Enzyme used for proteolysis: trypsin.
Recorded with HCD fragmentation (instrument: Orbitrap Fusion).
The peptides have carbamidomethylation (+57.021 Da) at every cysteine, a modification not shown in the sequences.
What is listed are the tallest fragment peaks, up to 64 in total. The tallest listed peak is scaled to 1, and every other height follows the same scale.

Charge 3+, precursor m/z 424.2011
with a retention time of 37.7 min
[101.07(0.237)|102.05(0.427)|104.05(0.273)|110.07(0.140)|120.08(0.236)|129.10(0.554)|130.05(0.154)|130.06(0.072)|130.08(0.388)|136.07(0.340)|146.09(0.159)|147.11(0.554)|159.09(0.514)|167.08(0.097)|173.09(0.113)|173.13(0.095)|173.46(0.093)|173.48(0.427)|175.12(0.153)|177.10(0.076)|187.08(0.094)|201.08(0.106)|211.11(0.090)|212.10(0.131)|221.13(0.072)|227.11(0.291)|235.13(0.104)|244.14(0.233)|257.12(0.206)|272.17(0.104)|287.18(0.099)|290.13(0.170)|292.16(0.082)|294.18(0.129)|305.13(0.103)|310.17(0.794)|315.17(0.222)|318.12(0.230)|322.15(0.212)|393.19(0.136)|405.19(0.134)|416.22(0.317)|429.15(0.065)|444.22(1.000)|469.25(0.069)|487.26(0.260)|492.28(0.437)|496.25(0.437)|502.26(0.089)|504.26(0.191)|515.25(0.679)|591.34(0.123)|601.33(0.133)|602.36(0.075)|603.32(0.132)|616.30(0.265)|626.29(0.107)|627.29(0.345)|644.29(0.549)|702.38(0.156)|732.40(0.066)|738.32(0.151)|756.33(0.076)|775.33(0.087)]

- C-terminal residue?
  Lysine, K.

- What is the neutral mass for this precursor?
  The neutral mass is 1269.581 Da, from (m/z − 1.00728) × 3.

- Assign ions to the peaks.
  * 147.11 = y1
* 310.17 = y2
* 496.25 = y3
* 627.29 = y4
* 756.33 = y5
* 244.14 = b2
* 315.17 = b3
* 444.22 = b4
* 515.25 = b5
* 644.29 = b6
* 775.33 = b7
* 129.10 = y1-H2O
* 130.08 = y1-NH3
* 292.16 = y2-H2O
* 738.32 = y5-H2O
* 227.11 = b2-NH3
* 626.29 = b6-H2O
* 287.18 = a3
* 416.22 = a4
* 487.26 = a5
* 616.30 = a6
* 173.09 = int AE-CO
* 201.08 = int AE
* 290.13 = int MW-CO
* 318.12 = int MW
* 102.05 = E immonium
* 104.05 = M immonium
* 136.07 = Y immonium
* 159.09 = W immonium

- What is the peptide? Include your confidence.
  SRAEAEMWYK (firm, 99%)

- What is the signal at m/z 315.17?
  m/z 315.17 is assigned as b3, that is, the first 3 residues (SRA), charge 1+.